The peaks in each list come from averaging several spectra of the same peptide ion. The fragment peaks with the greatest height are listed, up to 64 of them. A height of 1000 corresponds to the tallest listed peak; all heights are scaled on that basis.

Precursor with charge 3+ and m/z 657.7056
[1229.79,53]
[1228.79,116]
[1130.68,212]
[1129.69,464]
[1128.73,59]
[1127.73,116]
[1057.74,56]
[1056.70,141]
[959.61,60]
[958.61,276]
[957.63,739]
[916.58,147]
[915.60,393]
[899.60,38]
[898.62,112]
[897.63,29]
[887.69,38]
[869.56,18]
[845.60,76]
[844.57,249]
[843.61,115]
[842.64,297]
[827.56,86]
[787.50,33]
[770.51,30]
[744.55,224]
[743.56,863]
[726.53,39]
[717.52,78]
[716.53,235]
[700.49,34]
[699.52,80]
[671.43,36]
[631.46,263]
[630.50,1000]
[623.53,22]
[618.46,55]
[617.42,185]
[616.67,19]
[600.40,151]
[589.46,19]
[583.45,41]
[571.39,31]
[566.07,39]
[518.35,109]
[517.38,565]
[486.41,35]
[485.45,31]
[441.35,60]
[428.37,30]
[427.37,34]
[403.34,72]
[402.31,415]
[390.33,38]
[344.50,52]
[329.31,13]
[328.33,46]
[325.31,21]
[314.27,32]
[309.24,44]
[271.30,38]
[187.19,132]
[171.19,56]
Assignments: 271.30 is y2-NH3 | 309.24 is b5++ | 390.33 is b3 | 402.31 is y3 | 403.34 is y3 isotope | 485.45 is b4-H2O | 486.41 is b4-NH3 | 517.38 is y4 | 518.35 is y4 isotope | 600.40 is b5-NH3 | 617.42 is b5 | 618.46 is b5 isotope | 630.50 is y5 | 631.46 is y5 isotope | 671.43 is b12++ | 699.52 is b6-NH3 | 700.49 is b6-NH3 isotope | 716.53 is b6 | 717.52 is b6 isotope | 743.56 is y6 | 744.55 is y6 isotope | 827.56 is b7-NH3 | 842.64 is y7 | 843.61 is y7 isotope | 844.57 is b7 | 845.60 is b7 isotope | 897.63 is b8-H2O | 915.60 is b8 | 916.58 is b8 isotope | 957.63 is y8 | 958.61 is y8 isotope | 1056.70 is y9 | 1057.74 is y9 isotope | 1127.73 is y10 | 1128.73 is y10 isotope | 1129.69 is b10 | 1130.68 is b10 isotope | 1228.79 is b11 | 1229.79 is b11 isotope
Suggested sequence: KFNLNVQAVDVLLDNIR - 99%
Mods: none | Chemical formula: C88H147N25O26 | Calculated mass: 1970.0949 Da | Share of listed intensity explained: 89% | Residues whose order the peaks leave open: K1-N3, L4-N5, N15-R17

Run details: Derived from Zea mays. Fragmented using HCD. Fragment tolerance: 0.5 m/z.